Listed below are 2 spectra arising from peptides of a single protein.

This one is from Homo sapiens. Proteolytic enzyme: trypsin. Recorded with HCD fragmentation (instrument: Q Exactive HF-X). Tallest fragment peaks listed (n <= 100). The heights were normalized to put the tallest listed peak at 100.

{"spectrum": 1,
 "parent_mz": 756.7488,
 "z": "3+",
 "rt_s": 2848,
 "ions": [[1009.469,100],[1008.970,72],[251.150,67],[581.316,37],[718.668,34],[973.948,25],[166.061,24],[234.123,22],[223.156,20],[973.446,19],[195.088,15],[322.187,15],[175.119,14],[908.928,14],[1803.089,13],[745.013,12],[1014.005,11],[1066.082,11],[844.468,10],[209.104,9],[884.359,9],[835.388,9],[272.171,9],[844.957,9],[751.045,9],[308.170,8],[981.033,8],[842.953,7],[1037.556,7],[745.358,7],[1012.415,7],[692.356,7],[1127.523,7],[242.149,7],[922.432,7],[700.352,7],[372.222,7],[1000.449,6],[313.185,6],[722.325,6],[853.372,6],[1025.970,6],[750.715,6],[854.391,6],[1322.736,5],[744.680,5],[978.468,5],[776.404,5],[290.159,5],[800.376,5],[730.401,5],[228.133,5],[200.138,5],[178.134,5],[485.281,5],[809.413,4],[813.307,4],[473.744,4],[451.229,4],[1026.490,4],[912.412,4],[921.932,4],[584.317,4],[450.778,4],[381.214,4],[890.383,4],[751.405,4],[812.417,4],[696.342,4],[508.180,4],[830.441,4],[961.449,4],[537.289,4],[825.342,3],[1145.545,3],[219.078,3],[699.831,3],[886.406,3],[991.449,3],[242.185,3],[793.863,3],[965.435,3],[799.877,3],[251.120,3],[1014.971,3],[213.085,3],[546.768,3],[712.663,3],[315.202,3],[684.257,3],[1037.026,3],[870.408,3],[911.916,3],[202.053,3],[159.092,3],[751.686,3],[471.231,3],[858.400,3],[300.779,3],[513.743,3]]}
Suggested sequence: HGLYLPTRVTAIHIDPATHR [high, 99%]
Labelled peaks:
  175.119 y1
  195.088 b2
  234.123 y4-17^2
  290.159 b3-18
  308.170 b3
  471.231 b4
  473.744 y8^2
  581.316 y5
  584.317 b5
  696.342 y6
  730.401 b13^2
  809.413 y7
  842.953 y15^2
  844.468 b15^2
  981.033 y17^2
  1037.556 y18^2
  1066.082 y19^2
  1322.736 b12
Probably mixed in: LHAEFAAERDWEQFHQPR/3 at m/z 756.36, with b2 251.150, y2 272.171, b3 322.187, b4 451.229, y4 537.289, y6 812.417

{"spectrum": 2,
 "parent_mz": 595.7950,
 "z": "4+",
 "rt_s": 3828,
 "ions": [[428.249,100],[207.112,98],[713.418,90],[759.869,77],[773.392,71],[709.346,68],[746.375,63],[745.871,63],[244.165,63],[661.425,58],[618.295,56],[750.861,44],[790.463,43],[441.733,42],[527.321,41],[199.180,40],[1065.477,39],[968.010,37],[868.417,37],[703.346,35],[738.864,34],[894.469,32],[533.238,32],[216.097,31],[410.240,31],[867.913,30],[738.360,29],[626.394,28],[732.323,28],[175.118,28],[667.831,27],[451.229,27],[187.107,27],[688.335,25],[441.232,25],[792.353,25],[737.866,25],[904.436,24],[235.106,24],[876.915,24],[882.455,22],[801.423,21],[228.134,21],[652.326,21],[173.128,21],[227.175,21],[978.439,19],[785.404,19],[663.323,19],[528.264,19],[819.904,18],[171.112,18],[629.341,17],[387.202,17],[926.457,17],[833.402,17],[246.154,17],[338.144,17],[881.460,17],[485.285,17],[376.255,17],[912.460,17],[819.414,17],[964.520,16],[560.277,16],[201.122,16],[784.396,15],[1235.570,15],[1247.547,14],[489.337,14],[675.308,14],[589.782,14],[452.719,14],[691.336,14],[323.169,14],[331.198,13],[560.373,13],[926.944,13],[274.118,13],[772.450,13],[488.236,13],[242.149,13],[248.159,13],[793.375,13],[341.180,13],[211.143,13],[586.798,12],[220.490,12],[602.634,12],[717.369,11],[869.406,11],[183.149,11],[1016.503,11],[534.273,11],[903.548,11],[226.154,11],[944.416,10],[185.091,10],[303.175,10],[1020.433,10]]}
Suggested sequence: EAHLPPGAMAAVGLSWEECKQR [high, 99%]
Labelled peaks:
  175.118 y1
  228.134 internal-AVG
  242.149 internal-AAV
  274.118 internal-AMA
  303.175 y2
  323.169 b6^2
  338.144 b3
  387.202 b8^2
  451.229 b4
  452.719 b9^2
  488.236 b10^2
  533.238 y8^2
  534.273 y4
  560.277 y15^3
  589.782 y9^2
  618.295 y10^2
  663.323 y5
  667.831 y11^2
  703.346 y12^2
  738.864 y13^2
  773.392 b8
  792.353 y6
  868.417 y16^2
  904.436 b9
  978.439 y7
  1065.477 y8
  1235.570 y10

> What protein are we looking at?
Fatty acid synthase (FASN, P49327).